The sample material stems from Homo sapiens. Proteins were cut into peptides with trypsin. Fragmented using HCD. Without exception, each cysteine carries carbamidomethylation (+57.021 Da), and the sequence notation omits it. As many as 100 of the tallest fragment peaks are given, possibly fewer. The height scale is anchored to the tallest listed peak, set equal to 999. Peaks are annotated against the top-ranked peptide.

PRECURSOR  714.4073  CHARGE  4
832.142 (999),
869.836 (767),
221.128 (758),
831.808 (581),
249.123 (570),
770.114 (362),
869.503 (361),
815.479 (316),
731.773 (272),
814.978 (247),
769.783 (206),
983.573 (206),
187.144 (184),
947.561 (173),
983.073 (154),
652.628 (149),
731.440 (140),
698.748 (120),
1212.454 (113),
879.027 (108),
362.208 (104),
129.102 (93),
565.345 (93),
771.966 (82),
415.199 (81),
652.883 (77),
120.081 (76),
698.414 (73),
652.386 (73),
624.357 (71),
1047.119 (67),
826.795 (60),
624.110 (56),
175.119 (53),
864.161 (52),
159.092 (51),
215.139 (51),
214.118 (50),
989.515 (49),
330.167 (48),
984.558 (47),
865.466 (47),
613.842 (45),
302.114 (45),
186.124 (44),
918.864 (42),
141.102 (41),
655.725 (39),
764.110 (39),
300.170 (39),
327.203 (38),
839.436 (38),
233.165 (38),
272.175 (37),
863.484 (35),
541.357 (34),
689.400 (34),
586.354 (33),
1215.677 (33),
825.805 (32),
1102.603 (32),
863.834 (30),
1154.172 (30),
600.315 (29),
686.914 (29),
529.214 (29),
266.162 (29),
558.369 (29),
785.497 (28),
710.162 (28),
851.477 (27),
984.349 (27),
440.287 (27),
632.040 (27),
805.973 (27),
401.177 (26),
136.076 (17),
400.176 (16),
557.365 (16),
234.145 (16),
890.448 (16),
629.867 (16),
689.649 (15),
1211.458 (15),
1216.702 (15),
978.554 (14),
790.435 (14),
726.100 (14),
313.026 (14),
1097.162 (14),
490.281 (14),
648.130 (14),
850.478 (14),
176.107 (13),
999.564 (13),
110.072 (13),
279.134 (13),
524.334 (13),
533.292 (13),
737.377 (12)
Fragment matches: y1 175.12, y4 541.36, y9++ 565.35, y10++ 629.87, y14++ 814.98, y15++ 879.03, y15+++ 586.35, y16++ 947.56, y16+++ 632.04, y17++ 983.07, y17+++ 655.73, y18++ 1047.12, y18+++ 698.41, y19+++ 731.44, y20++ 1154.17, y20+++ 769.78, y21+++ 831.81, y21++++ 624.11, y22+++ 869.50, b2 249.12, b3 362.21, b10++ 613.84, y4-NH3 524.33, y14-H2O++ 805.97, b14-NH3++ 790.44, a2 221.13, internal HK 266.16, internal IW-CO 272.18, internal IW 300.17, internal WD 302.11, internal IWD 415.20, imm(H) 110.07, imm(F) 120.08, imm(W) 159.09, y21++++ isotope 624.36, y18+++ isotope 698.75, y19+++ isotope 731.77, y20+++ isotope 770.11, y14++ isotope 815.48, y21+++ isotope 832.14, y22+++ isotope 869.84, y17++ isotope 983.57
Top hit: TFIWDVKAHKSIGLELQFSIPRLR
P(correct): 99%
Also possible: n/a
Precursor mass error: -0.6 ppm
Matched intensity: 77%
Bonds covered: 13 of 23
Species: Homo sapiens
Measured neutral mass: 2853.600 Da
Order taken from the database: T1-F2, S11-L14, L16-I20, P21-L23